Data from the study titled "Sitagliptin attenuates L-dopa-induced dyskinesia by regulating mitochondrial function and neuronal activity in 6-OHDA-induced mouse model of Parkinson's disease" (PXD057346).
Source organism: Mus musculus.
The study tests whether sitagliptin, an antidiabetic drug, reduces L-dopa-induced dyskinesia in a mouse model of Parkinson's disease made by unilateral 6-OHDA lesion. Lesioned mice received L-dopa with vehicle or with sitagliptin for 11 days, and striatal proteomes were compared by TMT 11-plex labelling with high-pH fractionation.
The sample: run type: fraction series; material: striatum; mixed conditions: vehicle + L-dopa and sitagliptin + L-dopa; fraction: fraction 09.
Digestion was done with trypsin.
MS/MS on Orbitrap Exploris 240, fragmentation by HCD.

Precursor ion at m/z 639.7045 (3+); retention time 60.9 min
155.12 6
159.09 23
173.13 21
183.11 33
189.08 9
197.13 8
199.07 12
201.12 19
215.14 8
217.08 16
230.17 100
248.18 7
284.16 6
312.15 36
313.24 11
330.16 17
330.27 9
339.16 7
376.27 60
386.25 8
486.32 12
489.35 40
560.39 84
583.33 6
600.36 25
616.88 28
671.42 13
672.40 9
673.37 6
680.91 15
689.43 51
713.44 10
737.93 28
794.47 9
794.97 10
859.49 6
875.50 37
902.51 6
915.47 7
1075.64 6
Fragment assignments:
| m/z | ion |
|---|---|
| 376.27 | y1 +K(+229.16) |
| 489.35 | y2 +L |
| 560.39 | y3 +A |
| 689.43 | y4 +E |
| 875.50 | y5 +W |
| 616.88 | y6(2+) +K(+229.16) |
| 680.91 | y7(2+) +Q |
| 737.93 | y8(2+) +N |
| 794.47 | y9(2+) +L |
| 902.51 | y11(2+) +SE |
| 201.12 | b2 +LS |
| 330.16 | b3 +E |
| 671.42 | y4-H2O |
| 672.40 | y4-NH3 |
| 183.11 | b2-H2O |
| 312.15 | b3-H2O |
| 173.13 | a2 |
| 189.08 | int. SE-CO |
| 199.07 | int. SE-H2O |
| 217.08 | int. SE |
| 486.32 | int. QK(+229.16) |
| 600.36 | int. NQK(+229.16) |
| 673.37 | int. K(+229.16)WE |
| 713.44 | int. LNQK(+229.16) |
| 159.09 | W immonium |
| 230.17 | intact tag |
| 794.97 | y9(2+) isotope |
Leading candidate: LSELNQK(+229.16)WEALK(+229.16) (99%)
Modified residues: a TMT 6/10/11-plex tag on K7 and a TMT 6/10/11-plex tag on K12 | Elemental formula: C82[13C]8H147N19[15N]2O24 | Monoisotopic mass: 1916.1137 Da | Error: -11.5 ppm | Share of listed intensity explained: 89% | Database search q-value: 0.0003 | Source protein: Spectrin alpha chain, non-erythrocytic 1 (Sptan1, P16546) | Protein positions: 865-876 | Neutral mass: 1916.092 Da